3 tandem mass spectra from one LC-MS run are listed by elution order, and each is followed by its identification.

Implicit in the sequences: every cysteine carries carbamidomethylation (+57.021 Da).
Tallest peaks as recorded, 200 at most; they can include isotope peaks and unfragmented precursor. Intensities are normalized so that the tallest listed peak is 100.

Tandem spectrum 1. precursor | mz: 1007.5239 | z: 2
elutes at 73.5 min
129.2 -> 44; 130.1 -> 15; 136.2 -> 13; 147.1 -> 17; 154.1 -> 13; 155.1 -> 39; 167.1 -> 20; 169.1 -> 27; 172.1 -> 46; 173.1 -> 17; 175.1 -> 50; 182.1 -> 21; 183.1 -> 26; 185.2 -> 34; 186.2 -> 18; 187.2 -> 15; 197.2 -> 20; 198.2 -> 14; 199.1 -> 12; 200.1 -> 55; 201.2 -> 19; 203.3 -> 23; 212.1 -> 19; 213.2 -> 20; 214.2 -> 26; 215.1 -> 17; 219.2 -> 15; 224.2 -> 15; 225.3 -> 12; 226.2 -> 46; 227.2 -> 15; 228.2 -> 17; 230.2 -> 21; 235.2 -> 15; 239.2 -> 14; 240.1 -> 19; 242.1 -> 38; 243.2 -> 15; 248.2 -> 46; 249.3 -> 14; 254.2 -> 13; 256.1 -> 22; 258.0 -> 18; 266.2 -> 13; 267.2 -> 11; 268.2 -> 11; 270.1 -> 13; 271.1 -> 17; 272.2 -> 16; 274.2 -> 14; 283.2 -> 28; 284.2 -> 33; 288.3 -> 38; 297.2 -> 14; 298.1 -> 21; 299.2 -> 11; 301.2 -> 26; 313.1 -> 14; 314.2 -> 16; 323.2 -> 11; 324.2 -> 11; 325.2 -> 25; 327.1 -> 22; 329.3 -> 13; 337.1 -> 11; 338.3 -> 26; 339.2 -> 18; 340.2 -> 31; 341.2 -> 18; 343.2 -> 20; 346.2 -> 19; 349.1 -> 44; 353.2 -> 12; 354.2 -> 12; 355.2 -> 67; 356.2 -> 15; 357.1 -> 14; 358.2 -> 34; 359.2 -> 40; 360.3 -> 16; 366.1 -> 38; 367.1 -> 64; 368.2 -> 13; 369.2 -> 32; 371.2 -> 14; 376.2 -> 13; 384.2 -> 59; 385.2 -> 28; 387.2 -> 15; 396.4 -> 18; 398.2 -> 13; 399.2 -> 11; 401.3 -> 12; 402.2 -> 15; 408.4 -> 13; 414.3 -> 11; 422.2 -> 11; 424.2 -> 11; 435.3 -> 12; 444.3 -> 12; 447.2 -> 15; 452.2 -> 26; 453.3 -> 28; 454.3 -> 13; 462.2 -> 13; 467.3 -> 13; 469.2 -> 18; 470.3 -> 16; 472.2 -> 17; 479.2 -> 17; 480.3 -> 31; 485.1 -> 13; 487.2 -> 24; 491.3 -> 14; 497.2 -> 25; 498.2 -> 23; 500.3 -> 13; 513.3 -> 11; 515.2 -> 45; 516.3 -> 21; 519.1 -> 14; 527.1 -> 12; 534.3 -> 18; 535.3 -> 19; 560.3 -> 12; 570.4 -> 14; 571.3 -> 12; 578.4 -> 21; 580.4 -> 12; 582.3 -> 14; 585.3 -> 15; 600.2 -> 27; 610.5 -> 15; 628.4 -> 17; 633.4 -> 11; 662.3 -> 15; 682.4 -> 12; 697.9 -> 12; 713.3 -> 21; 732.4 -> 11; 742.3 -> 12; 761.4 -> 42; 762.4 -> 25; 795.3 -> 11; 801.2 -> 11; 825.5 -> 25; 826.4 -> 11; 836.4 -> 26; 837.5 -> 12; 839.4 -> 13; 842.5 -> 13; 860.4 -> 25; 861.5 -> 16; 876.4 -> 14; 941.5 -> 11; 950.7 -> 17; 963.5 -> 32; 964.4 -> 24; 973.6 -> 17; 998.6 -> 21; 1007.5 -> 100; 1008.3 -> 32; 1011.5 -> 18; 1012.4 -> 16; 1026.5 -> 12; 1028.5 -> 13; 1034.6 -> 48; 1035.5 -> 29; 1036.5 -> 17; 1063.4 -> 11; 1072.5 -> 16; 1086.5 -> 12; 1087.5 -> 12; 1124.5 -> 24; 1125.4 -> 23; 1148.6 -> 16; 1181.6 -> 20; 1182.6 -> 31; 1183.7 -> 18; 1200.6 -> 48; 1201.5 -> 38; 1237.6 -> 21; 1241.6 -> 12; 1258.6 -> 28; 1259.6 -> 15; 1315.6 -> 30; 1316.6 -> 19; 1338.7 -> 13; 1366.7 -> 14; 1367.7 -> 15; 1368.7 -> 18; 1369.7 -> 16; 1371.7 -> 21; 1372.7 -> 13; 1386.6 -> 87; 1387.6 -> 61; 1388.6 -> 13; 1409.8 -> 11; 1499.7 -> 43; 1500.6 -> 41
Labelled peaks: 147.1 [y1] | 248.2 [y2] | 376.2 [y3] | 513.3 [y4] | 600.2 [y5] | 713.3 [y6] | 860.4 [y7] | 973.6 [y8] | 1086.5 [y9] | 1200.6 [y10] | 1315.6 [y11] | 1386.6 [y12] | 1499.7 [y13] | 200.1 [b2] | 301.2 [b3] | 402.2 [b4] | 515.2 [b5] | 628.4 [b6] | 182.1 [b2-H2O] | 384.2 [b4-H2O] | 497.2 [b5-H2O] | 172.1 [a2] | 487.2 [a5] | 998.6 [precursor-H2O^2+] | 861.5 [y7 M+1] | 1201.5 [y10 M+1] | 1316.6 [y11 M+1] | 1387.6 [y12 M+1] | 1500.6 [y13 M+1]
Best candidate: QATTIIADNIIFLSDQTK with a sodium ion in place of a proton (+21.982 Da); the site is not settled
Match confidence: very likely
Other candidates: none in contention
From protein: Single-stranded DNA-binding protein, mitochondrial (SSBP1, Q04837)

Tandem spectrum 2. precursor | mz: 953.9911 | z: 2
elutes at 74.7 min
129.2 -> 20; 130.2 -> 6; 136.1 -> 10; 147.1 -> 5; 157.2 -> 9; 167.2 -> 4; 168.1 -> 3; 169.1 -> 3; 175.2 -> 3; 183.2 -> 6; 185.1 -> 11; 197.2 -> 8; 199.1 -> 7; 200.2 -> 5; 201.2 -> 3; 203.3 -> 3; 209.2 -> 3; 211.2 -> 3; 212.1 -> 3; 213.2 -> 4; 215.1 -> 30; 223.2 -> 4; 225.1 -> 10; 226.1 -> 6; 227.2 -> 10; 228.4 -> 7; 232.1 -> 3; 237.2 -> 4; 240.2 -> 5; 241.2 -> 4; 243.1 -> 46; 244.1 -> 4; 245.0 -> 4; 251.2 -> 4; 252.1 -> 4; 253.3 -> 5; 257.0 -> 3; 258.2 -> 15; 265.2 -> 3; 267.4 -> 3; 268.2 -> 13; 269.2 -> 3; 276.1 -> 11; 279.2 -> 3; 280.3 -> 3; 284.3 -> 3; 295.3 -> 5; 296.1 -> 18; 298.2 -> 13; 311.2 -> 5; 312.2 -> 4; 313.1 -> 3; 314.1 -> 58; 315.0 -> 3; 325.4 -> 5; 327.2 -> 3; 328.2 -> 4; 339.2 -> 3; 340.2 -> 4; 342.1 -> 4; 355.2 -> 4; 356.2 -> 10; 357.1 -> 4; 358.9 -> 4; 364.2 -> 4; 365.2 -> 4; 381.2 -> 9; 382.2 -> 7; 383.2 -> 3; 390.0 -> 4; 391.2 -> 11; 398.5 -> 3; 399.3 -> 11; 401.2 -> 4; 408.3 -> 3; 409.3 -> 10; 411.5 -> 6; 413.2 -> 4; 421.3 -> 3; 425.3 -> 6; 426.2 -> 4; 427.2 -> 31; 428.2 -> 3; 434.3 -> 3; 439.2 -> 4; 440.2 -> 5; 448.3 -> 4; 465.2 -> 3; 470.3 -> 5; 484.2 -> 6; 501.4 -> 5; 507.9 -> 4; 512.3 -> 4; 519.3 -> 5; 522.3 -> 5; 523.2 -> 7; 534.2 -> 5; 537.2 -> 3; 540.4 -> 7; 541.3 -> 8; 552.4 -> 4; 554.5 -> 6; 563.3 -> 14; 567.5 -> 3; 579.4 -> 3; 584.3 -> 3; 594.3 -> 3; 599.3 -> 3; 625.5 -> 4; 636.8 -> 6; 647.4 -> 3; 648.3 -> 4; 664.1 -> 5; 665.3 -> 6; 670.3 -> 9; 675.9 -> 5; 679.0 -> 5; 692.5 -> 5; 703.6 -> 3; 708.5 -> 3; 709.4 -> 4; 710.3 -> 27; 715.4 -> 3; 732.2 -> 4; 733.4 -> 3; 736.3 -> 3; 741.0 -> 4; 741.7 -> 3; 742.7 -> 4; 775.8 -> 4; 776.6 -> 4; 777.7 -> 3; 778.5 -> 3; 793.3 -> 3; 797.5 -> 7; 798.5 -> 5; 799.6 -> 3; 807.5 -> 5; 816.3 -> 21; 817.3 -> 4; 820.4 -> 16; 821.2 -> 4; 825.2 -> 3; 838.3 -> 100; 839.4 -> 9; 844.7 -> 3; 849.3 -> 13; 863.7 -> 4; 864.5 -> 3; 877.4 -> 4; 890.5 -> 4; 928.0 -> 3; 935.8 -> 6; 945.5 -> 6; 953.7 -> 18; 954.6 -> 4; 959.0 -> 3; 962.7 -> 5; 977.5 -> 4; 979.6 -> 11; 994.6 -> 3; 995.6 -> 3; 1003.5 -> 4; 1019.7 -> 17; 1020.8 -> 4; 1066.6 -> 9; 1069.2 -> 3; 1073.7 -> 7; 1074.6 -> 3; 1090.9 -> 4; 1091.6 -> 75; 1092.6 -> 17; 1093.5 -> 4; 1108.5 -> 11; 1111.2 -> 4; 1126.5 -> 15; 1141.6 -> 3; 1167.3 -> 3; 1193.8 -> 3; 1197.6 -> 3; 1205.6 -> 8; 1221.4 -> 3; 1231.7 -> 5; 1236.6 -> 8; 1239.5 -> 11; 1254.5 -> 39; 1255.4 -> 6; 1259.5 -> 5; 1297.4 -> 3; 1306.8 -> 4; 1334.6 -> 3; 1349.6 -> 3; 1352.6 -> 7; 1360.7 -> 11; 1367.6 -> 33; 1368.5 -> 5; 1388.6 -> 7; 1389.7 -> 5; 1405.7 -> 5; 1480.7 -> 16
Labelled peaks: 147.1 [y1] | 276.1 [y2] | 391.2 [y3] | 519.3 [y4] | 670.3 [y5] | 838.3 [y7] | 1066.6 [y9] | 1197.6 [y10] | 1254.5 [y11] | 1367.6 [y12] | 1480.7 [y13] | 243.1 [b2] | 314.1 [b3] | 427.2 [b4] | 540.4 [b5] | 710.3 [b7] | 1388.6 [b13] | 816.3 [b15^2+] | 129.2 [y1-H2O] | 820.4 [y7-H2O] | 1349.6 [y12-H2O] | 225.1 [b2-H2O] | 296.1 [b3-H2O] | 409.3 [b4-H2O] | 522.3 [b5-H2O] | 215.1 [a2] | 399.3 [a4] | 512.3 [a5] | 1360.7 [a13] | 428.2 [b4 M+1] | 839.4 [y7 M+1] | 1255.4 [y11 M+1] | 1368.5 [y12 M+1] | 1389.7 [b13 M+1]
Best candidate: ELAILLGMLDPAEKDEK, carrying a sodium ion in place of a proton (+21.982 Da) at an undetermined site
Match confidence: very likely
Other candidates: none in contention
From protein: Peroxiredoxin-6 (PRDX6, P30041)

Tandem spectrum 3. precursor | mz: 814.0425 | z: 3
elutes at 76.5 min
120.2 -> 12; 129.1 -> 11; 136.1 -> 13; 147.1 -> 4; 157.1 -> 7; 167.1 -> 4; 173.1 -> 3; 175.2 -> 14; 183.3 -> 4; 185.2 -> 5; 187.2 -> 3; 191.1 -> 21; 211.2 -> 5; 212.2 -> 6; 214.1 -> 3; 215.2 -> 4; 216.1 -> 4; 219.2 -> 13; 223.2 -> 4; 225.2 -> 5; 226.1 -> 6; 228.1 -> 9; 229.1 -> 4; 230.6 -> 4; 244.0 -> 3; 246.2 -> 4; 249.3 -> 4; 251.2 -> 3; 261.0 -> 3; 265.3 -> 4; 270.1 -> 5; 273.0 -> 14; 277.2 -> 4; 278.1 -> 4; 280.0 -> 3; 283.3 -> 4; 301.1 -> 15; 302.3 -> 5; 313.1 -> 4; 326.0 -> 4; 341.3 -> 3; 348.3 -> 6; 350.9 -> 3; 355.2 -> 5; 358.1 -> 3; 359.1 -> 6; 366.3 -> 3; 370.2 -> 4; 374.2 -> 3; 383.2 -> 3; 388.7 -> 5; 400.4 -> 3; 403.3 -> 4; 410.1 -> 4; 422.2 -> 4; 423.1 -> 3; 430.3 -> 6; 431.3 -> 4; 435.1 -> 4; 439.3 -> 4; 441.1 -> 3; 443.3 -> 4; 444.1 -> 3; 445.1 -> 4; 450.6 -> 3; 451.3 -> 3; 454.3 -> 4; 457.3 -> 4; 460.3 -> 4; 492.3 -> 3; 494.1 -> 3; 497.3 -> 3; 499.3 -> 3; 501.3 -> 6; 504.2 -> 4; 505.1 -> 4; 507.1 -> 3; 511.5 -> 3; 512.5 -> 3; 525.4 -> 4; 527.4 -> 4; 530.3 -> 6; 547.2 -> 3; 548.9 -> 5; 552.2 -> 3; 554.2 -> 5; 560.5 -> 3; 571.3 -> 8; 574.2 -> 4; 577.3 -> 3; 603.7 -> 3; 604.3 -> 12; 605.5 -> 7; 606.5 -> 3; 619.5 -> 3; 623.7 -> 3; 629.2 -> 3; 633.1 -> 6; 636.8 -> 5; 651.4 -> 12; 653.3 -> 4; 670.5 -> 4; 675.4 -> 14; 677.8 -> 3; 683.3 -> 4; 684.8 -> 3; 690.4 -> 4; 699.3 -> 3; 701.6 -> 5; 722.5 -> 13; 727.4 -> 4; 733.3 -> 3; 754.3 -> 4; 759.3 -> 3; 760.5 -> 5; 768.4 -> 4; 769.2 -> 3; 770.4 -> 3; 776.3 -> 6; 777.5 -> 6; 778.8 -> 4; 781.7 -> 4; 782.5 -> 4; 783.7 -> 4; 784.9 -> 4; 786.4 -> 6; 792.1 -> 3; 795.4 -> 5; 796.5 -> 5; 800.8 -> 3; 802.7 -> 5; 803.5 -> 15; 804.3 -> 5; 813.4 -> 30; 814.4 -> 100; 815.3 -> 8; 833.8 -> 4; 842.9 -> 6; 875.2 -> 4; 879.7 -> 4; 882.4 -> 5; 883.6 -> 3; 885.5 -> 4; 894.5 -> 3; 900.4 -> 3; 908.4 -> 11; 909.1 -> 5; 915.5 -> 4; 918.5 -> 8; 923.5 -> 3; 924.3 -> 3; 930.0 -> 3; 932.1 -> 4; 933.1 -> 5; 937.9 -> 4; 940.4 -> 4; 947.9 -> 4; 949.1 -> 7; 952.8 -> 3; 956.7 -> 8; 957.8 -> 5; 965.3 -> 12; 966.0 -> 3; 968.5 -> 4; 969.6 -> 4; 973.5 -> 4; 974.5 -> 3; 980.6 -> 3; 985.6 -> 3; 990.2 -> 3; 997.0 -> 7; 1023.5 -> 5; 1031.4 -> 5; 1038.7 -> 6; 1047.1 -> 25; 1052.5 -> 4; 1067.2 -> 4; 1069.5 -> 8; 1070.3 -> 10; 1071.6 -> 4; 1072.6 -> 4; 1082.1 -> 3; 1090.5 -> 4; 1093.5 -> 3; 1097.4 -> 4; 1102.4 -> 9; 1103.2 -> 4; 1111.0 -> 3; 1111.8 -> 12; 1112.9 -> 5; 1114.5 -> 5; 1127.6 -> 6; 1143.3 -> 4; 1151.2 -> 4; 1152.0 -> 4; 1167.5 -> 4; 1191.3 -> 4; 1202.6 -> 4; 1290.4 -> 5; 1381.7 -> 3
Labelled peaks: 175.2 [y1] | 246.2 [y2] | 460.3 [y4] | 604.3 [y6] | 675.4 [y7] | 803.5 [y8] | 918.5 [y9] | 722.5 [y13^2+] | 908.4 [y16^2+] | 965.3 [y17^2+] | 1047.1 [y18^2+] | 1111.8 [y19^2+] | 219.2 [b2] | 348.3 [b3] | 883.6 [b14^2+] | 157.1 [y1-H2O] | 228.1 [y2-H2O] | 341.3 [y3-H2O] | 530.3 [y5-NH3] | 191.1 [a2] | 120.2 [imm F] | 136.1 [imm Y] | 804.3 [y8 M+1]
Best candidate: AFEYNMQIFNELDQAGSTLAR, carrying a sodium ion in place of a proton (+21.982 Da) at an undetermined site
Match confidence: very likely
Other candidates: none in contention
From protein: Heme oxygenase 2 (HMOX2, P30519)

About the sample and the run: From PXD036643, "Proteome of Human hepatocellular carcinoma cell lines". The sample analysed here came from Homo sapiens. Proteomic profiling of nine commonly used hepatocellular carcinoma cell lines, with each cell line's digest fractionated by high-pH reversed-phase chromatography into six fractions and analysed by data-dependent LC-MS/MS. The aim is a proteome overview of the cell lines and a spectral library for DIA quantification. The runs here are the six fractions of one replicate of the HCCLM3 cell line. Conditions of this sample: run type: fraction series; strain: HCCLM3; material: cultured cells; health: hepatocellular carcinoma; medium: DMEM with 10% fetal bovine serum; extract: whole-cell lysate tryptic peptides, high-pH reversed-phase fractionated; fraction: 6. Proteolytic enzyme: trypsin. Acquisition details: instrument Q Exactive HF, fragmentation HCD. Fragments were measured at unit resolution, so match them within 0.5 m/z.